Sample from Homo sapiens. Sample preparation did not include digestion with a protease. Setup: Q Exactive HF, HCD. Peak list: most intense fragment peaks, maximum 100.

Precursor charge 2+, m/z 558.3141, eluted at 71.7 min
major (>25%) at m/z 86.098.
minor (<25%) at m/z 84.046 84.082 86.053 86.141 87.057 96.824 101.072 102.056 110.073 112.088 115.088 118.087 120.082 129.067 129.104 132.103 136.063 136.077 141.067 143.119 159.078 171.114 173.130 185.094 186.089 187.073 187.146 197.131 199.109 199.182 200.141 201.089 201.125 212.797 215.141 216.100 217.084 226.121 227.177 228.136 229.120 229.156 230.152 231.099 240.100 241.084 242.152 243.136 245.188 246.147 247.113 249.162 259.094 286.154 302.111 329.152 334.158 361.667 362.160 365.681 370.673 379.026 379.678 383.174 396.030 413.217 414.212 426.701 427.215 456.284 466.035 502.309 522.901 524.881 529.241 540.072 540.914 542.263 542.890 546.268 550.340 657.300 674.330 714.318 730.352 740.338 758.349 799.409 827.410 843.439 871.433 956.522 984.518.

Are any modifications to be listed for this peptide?
Negative.

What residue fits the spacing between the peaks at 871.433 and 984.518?
Difference 113.085, in line with leucine or isoleucine (L/I) (residue mass 113.084).

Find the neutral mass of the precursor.
From (m/z − 1.00728) × 2 we get 1114.614 Da.

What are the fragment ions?
y1 at 132.103, y2 at 245.188, b2 at 286.154, b3 at 414.212, b4 at 529.241, b5 at 657.300, b5(2+) at 329.152, b6 at 758.349, b6(2+) at 379.678, b7 at 871.433, b8 at 984.518, y2-H2O at 227.177, b6-H2O at 740.338, b6-H2O(2+) at 370.673, b7-H2O(2+) at 427.215, a6 at 730.352, a7 at 843.439, a8 at 956.522, TL-CO internal at 187.146, TL-H2O internal at 197.131, TL internal at 215.141, QTLL internal at 456.284, immonium E-H2O at 84.046, immonium L/I at 86.098, immonium Q at 101.072, immonium E at 102.056, immonium R-NH3 at 112.088

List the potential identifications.
REQDQTLLL [0.99]

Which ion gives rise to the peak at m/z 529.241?
The ion observed at m/z 529.241 is b4. It represents the first 4 residues (REQD), charge 1+.